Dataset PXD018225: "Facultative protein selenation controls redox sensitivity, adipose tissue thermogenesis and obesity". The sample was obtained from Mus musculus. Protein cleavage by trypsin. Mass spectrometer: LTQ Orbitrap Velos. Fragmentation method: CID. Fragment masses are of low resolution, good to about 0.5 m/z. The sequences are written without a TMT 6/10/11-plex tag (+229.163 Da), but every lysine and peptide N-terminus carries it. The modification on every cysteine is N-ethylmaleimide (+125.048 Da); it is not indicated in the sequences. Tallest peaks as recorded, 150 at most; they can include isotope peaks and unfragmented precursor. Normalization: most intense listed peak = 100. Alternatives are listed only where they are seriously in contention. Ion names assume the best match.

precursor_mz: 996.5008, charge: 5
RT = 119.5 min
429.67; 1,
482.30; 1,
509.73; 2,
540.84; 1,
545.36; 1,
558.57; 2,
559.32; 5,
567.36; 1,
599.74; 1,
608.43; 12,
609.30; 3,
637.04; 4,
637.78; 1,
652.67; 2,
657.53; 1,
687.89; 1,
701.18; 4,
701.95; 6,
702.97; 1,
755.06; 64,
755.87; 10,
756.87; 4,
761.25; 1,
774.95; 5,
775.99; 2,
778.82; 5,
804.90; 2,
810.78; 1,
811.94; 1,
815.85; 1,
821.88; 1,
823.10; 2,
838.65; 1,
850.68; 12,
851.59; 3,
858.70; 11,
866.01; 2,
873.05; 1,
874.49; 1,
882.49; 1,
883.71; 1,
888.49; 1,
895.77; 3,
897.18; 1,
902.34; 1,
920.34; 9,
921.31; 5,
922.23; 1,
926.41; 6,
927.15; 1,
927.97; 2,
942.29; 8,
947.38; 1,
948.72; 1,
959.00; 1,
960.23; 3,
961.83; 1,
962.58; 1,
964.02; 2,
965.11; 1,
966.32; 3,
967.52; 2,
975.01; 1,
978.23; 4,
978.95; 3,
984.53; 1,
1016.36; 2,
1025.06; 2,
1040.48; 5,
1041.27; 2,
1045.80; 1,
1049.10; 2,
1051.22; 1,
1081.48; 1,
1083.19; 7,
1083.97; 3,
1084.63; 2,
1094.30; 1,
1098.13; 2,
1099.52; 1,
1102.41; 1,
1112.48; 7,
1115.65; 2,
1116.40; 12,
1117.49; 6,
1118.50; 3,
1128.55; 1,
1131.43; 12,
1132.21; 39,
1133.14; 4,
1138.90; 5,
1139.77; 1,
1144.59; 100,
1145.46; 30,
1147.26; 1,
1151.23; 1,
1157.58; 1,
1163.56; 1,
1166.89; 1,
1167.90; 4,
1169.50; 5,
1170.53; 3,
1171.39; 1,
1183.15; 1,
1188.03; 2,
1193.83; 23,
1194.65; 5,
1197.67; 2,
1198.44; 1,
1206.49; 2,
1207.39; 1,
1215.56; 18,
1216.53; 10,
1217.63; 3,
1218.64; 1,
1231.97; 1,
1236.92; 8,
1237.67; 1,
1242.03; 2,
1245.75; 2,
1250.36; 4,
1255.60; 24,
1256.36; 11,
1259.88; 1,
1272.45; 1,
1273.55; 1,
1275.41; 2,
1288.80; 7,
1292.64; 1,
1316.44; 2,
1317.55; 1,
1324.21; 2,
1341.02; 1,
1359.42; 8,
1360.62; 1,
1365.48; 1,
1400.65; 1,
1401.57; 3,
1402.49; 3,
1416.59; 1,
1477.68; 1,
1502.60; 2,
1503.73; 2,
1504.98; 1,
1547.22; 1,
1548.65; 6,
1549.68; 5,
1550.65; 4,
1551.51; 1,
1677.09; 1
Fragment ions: y14^2 at 978.23; y17^2 at 1131.43; y20^3 at 850.68; y28^3 at 1144.59; b5 at 920.34; b7 at 1116.40; b8^2 at 608.43; b10 at 1401.57; b11 at 1548.65; b22^2 at 1359.42; b8 or b19^2 at 1215.56; y31^3 or b9-NH3 at 1255.60; b5 iso1 at 921.31; b7 iso1 at 1117.49; b10 iso1 at 1402.49; b11 iso1 at 1549.68
Peptide: EMDSCPVVGEFPSQNDINLSEAPPLPQPEVIHNMTEFKR (confidence 90%)
Chemical formula: C213[13C]8H343N53[15N]2O69S3
Precursor mass error: +5.7 ppm
Intensity explained: 34%
Backbone bonds with an ion: 8 of 38
From protein: Insulin-degrading enzyme (Ide, Q9JHR7)
Organism: Mus musculus
Precursor neutral mass: 4977.468 Da
Stretches of unproven order: E1-C5, P6-V7, G9-E10, P12-L19, S20-A22, P23-L25, P26-R39